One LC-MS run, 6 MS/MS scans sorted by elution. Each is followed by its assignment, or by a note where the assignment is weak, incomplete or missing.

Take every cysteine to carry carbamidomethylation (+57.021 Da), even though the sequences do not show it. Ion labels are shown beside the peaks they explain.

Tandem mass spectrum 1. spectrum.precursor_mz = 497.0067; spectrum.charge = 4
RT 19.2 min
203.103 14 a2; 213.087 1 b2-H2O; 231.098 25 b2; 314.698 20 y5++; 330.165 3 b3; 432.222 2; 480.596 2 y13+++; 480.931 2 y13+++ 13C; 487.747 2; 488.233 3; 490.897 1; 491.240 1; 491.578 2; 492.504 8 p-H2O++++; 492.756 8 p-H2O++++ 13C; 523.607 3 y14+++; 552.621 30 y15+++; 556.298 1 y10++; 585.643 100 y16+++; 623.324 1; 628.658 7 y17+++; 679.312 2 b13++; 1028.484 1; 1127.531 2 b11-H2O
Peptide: TEVSETARPSSPDTRVPR, 0.90
Mass error: +0.2 ppm
Precursor neutral mass: 1983.998 Da

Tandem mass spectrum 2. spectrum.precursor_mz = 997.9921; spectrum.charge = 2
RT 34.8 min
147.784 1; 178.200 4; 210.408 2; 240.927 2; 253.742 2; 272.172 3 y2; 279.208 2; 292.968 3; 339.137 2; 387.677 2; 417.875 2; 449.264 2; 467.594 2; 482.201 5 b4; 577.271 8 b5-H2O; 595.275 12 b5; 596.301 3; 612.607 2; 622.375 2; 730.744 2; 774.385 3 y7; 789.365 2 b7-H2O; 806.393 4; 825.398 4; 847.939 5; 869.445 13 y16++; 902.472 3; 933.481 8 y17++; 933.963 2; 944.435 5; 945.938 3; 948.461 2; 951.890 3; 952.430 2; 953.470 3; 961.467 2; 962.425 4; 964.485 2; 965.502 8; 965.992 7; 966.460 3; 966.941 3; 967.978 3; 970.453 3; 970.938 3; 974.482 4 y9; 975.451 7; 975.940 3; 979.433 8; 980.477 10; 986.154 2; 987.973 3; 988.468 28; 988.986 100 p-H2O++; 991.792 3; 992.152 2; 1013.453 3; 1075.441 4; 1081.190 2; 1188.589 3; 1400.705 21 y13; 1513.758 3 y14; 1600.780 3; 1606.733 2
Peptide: EQHSLPDTLSIATSNEPR, 0.90
Mass error: -0.4 ppm
Precursor neutral mass: 1993.970 Da

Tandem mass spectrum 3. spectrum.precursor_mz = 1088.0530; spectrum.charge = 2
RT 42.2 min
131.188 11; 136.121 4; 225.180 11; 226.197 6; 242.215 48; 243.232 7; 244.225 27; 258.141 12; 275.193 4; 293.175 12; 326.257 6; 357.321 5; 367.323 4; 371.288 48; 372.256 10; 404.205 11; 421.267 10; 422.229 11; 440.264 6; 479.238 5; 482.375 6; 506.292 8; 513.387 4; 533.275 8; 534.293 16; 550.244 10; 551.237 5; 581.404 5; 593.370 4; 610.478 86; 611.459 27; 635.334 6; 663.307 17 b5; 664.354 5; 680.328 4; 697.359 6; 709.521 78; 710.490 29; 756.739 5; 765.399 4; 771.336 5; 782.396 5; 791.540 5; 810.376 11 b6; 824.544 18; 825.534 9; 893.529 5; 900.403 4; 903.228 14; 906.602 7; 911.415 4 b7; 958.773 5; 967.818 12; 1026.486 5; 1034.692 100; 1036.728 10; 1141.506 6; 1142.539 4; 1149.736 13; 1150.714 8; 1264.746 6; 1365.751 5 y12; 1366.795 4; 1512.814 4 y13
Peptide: IQEYEFTDDPIDVPRIPK, 0.60; alternatively other, 0.40
Precursor neutral mass: 2174.091 Da

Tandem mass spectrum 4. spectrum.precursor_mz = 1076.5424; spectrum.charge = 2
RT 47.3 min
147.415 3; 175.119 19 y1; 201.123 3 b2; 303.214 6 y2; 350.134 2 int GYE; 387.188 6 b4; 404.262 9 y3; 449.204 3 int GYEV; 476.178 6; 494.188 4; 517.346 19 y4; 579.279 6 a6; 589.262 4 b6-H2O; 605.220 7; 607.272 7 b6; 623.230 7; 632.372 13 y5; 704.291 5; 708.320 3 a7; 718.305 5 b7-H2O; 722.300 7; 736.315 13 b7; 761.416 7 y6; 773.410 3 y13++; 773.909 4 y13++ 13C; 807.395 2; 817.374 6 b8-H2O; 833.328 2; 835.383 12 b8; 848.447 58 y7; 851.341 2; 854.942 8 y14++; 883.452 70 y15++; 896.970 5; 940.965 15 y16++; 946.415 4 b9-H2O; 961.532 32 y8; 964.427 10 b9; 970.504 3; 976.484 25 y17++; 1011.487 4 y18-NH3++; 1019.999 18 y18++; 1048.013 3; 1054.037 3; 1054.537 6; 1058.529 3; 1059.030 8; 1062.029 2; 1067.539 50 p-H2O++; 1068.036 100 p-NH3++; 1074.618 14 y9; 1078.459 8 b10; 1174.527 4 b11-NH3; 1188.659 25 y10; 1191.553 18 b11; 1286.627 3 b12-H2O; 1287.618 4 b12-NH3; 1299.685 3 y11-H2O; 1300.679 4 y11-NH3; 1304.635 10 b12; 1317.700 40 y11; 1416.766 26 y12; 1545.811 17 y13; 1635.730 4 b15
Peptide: ISADGYEVENLISEDLTKR, 0.99
Mass error: +0.3 ppm
Precursor neutral mass: 2151.070 Da

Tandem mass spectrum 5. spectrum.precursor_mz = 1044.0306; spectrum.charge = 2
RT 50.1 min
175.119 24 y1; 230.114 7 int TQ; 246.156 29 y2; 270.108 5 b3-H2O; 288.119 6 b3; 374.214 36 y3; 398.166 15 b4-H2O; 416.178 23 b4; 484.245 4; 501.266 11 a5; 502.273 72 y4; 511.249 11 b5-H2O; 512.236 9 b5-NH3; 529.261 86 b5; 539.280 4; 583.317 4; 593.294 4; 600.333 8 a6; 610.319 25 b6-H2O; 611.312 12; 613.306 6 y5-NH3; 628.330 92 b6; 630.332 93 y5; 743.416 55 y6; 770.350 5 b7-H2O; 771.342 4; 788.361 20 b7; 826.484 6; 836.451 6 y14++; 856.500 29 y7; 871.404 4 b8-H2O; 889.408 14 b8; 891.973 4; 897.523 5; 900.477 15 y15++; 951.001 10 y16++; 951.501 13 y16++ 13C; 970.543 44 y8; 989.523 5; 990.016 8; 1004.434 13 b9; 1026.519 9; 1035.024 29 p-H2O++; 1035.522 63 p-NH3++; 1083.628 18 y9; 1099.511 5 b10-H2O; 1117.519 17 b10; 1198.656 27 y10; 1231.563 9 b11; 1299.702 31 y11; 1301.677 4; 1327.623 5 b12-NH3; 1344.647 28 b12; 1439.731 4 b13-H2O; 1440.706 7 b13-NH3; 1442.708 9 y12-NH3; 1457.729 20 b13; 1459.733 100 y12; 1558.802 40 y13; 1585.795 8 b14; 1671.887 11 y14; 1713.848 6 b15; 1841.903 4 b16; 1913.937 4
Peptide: DATQLVCTDLNLLQQQAR, 0.99
Mass error: -0.5 ppm
Precursor neutral mass: 2086.047 Da

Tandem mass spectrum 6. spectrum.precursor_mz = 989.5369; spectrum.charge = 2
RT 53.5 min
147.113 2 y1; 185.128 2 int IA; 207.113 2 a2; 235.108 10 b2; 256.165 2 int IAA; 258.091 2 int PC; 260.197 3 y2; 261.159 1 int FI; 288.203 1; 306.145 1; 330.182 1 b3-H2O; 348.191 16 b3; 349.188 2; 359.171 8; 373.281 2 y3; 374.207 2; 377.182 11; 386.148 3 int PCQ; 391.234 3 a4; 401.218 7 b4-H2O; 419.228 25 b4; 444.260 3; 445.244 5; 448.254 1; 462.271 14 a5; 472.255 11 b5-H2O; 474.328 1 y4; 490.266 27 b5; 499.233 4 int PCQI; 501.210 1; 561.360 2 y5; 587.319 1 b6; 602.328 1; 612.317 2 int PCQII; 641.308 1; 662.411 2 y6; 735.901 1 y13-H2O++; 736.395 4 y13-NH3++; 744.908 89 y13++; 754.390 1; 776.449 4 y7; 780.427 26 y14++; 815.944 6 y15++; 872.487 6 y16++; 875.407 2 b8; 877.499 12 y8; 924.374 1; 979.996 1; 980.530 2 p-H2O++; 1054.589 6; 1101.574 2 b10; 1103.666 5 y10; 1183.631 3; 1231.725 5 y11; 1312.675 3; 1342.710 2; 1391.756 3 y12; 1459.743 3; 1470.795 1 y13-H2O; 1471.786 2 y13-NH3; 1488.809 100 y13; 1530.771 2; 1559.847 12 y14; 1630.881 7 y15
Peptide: SFIAAPCQIITNTSTLLK, 0.99
Mass error: -0.6 ppm
Precursor neutral mass: 1977.059 Da

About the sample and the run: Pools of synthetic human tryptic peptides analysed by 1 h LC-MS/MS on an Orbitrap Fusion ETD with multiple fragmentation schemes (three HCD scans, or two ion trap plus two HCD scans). Sample conditions: run type: standard. MS2 fragmentation method: HCD. Origin: chemical peptide synthesis.